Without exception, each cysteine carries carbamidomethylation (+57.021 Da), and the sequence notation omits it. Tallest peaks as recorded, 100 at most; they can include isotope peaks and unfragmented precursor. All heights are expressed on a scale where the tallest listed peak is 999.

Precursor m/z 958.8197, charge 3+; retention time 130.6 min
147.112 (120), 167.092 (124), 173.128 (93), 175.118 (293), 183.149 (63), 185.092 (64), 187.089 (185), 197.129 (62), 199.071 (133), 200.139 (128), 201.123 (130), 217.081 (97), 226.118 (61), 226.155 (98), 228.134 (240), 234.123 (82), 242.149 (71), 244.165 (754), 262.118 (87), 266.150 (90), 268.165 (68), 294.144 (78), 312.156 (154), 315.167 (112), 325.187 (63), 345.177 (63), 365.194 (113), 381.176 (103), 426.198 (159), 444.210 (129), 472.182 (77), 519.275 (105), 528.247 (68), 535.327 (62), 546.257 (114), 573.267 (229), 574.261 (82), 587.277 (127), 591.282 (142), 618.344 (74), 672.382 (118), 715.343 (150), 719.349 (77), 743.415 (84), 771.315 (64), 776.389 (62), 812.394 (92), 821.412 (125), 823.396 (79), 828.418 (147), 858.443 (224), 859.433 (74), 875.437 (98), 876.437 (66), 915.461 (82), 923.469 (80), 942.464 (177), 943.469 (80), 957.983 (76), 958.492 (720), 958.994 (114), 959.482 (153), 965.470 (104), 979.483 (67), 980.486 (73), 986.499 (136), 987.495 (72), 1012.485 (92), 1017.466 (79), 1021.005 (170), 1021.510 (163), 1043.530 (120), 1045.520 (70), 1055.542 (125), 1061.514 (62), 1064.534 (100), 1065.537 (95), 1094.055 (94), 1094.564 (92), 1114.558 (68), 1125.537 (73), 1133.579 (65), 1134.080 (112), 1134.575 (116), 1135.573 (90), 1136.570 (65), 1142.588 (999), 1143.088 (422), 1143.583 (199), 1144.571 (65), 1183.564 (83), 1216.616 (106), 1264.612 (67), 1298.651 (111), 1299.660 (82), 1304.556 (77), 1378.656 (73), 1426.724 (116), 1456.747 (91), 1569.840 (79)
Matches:
#1 ESLNFPGLGPLHADGAGVSLNIQNNDPK (0.99)
Explained intensity: 54%; Cleavages seen: 17 of 27; Observed mass: 2873.437 Da; Stretches of unproven order: E1-S2, L3-N4, G7-L8, P10-L11, H12-D14, G15-A16, G17-V18, N24-D26
Ion assignments: 1142.588 y(10), 244.165 y(2), 228.134 int. LN, 573.267 b(5)-H2O, 858.443 b(8), 1143.583 y(10) M+1, 942.464 y(8), 426.198 b(4)-H2O, 312.156 b(3)-H2O, 715.343 y(6), 828.418 y(7), 591.282 b(5), 199.071 b(2)-H2O, 201.123 int. SL, 444.210 b(4), 200.139 int. LN-CO, 587.277 y(5), 1055.542 y(9), 147.112 y(1), 1134.575 y(23)-NH3^2 M+1, 1426.724 y(14), 1134.080 y(23)-NH3^2, 315.167 int. SLN, 1298.651 y(12), 519.275 y(9)-H2O^2, 226.155 y(2)-H2O, 875.437 y(17)^2, 217.081 b(2), 1094.055 y(22)^2, 173.128 int. SL-CO, 1094.564 y(22)^2 M+1, 262.118 int. NF, 574.261 b(5)-NH3, 1299.660 y(12) M+1, 915.461 b(9), 234.123 int. NF-CO, 943.469 y(8) M+1, 923.469 y(18)-NH3^2, 294.144 y(5)^2, 980.486 y(19)^2, 1125.537 y(10)-NH3, 242.149 int. IQ, 268.165 int. PGL, 1264.612 y(25)-NH3^2, 1133.579 y(23)-H2O^2, 1144.571 b(23)^2, 325.187 int. PGLG

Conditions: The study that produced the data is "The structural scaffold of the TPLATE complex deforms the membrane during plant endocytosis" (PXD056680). Sample source (organism): Arabidopsis thaliana. The study determines the structure and flexibility of the plant TPLATE endocytic complex by integrative structural approaches including crosslinking mass spectrometry. The protein sample was treated with trypsin for digestion.